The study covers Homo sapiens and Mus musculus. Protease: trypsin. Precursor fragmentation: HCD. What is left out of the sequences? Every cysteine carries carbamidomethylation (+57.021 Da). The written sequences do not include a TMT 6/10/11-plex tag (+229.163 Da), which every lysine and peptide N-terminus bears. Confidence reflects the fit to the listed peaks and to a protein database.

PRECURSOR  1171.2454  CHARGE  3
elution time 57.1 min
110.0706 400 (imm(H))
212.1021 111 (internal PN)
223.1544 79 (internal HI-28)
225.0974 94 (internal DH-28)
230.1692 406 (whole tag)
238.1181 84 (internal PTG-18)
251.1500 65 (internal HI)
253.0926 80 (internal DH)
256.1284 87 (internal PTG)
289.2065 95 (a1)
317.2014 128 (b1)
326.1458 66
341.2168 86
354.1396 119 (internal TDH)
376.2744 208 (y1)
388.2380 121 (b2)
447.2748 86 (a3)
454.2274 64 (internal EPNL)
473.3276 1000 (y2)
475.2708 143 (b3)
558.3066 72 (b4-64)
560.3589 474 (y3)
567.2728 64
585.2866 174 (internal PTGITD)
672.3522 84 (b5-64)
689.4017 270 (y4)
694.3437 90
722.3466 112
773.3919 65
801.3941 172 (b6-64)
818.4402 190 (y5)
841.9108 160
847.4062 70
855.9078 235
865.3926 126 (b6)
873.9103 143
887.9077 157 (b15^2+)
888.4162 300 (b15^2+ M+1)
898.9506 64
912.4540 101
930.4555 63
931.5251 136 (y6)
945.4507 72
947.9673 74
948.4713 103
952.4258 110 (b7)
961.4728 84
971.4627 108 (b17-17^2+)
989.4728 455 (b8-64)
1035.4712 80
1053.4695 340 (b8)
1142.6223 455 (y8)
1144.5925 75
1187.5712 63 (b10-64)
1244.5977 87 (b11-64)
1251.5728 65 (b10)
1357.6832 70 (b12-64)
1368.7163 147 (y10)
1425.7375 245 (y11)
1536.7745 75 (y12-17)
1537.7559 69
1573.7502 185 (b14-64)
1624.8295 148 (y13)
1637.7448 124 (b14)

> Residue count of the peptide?
29 residues.

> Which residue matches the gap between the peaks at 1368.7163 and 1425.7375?
Gap 57.0212: glycine (G), residue mass 57.0215.

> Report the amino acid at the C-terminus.
The residue is lysine (K).

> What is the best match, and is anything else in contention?
SASM[+15.9949]NESTPTGITDHIAQGPEPNLEESPK (confident)

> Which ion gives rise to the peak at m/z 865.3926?
m/z: 865.3926 | Ion: b6 | Description: the first 6 residues (SASMNE), charge 1+

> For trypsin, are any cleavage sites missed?
There are none.